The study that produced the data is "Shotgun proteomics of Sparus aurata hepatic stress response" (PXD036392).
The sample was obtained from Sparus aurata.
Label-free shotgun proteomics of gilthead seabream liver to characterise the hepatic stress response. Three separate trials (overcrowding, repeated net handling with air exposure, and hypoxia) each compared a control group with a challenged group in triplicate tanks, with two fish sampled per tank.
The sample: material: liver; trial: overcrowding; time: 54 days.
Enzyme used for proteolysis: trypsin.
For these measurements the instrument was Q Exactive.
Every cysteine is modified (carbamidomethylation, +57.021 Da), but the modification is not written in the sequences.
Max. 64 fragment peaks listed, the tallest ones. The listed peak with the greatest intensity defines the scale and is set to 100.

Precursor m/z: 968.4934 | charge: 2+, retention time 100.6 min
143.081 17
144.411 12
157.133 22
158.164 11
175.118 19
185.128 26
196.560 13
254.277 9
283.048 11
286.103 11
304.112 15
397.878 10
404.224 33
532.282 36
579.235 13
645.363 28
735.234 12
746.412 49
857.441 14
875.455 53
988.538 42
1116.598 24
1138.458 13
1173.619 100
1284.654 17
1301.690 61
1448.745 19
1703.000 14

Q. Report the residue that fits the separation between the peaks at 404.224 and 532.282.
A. Observed 128.058, residue mass 128.059, matched to glutamine (Q).

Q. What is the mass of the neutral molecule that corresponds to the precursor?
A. 1934.972 Da, the result of (m/z minus 1.00728) times 2.

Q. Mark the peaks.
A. 175.118 = y1; 404.224 = y3; 532.282 = y4; 645.363 = y5; 746.412 = y6; 875.455 = y7; 988.538 = y8; 1116.598 = y9; 1173.619 = y10; 1448.745 = y12; 185.128 = b2; 857.441 = y7-H2O; 1284.654 = y11-NH3; 157.133 = a2; 286.103 = internal TDS-H2O; 304.112 = internal TDS

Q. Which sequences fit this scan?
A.
1. ALTDSFQGQIETLQTQR (99%)

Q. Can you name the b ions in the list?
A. b2.

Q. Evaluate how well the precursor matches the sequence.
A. The calculated m/z equals 968.4922; accordingly, the error equals +1.3 ppm.

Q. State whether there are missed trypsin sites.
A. Count: 0.

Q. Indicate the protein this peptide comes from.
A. C-type lectin domain family 4 member M-like (LOC115566268, A0A671U6R0), residues 135 to 151.